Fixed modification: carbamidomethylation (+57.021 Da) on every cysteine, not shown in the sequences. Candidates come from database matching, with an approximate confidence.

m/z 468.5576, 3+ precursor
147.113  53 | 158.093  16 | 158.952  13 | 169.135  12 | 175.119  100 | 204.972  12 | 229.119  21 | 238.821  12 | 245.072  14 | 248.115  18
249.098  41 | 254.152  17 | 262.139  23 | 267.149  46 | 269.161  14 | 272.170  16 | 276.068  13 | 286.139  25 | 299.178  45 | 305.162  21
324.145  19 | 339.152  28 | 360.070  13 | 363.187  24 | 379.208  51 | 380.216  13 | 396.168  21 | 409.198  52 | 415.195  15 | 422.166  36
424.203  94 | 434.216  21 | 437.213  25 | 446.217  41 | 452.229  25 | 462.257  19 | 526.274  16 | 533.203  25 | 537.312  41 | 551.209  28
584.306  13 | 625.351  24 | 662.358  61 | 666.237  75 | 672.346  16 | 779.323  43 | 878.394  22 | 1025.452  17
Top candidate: IQHFVLDECDK, probability 99%
Monoisotopic mass: 1402.6551 Da
Precursor mass error: -2.9 ppm
Cleavages seen: 8 of 10
Precursor neutral mass: 1402.651 Da
Residues whose order the peaks leave open: I1-H3
Fragment annotation:
147.113 → y1
262.139 → y2
379.208 → b3
422.166 → y3
526.274 → b4
533.203 → y4-H2O
551.209 → y4
625.351 → b5
666.237 → y5
779.323 → y6
878.394 → y7
1025.452 → y8

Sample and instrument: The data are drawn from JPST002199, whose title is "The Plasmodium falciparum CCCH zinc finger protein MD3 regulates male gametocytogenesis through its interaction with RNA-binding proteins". Recorded for this sample: organism: Plasmodium falciparum. Enzyme used for proteolysis: trypsin. Peptide fragmentation: HCD.